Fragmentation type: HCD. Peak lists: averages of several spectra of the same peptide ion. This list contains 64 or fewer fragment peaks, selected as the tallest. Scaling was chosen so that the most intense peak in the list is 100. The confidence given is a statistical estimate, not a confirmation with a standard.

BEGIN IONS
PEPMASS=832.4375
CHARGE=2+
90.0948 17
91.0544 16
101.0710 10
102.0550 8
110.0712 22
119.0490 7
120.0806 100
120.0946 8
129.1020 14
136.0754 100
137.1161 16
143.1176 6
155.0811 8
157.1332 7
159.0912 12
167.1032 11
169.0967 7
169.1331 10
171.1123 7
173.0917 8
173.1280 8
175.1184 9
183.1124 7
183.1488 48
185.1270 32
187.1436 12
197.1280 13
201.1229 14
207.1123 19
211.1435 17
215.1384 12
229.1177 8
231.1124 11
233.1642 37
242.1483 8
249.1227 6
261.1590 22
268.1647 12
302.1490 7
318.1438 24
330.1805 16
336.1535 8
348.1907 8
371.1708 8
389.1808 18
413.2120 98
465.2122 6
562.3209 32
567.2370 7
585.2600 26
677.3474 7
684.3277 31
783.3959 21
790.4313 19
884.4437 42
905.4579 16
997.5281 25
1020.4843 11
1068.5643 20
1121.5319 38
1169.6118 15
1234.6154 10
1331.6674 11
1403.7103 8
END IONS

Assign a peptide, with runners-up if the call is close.
IFSFTALTVVGDGNGR[Label:13C(6)15N(4)]
Posterior probability: 0.99

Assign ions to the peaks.
120.0806 immonium F | 155.0811 internal TA-H2O | 173.0917 internal TA | 173.1280 internal TV-CO | 183.1124 internal TV-H2O | 185.1270 y1+ | 187.1436 internal LT-CO | 197.1280 internal LT-H2O | 201.1229 internal TV | 215.1384 internal LT | 231.1124 internal FT-H2O | 233.1642 a2+ | 242.1483 y2+ | 249.1227 internal FT | 261.1590 b2+ | 318.1438 internal SFT-H2O | 330.1805 b3-H2O+ | 336.1535 internal SFT | 348.1907 b3+ | 413.2120 y4+ | 585.2600 y6+ | 684.3277 y7+ | 783.3959 y8+ | 884.4437 y9+ | 997.5281 y10+ | 1068.5643 y11+ | 1169.6118 y12+ | 1403.7103 y14+

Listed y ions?
y1, y2, y4, y6, y7, y8, y9, y10, y11, y12 and y14.

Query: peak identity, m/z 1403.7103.
The peak at m/z 1403.7103 is the ion y14+, which here means the last 14 residues (SFTALTVVGDGNGR), charge 1+.

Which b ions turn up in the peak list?
b2 and b3.

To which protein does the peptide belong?
Small ribosomal subunit protein uS5 (rpsE, P0A7W1), residues 30 to 45.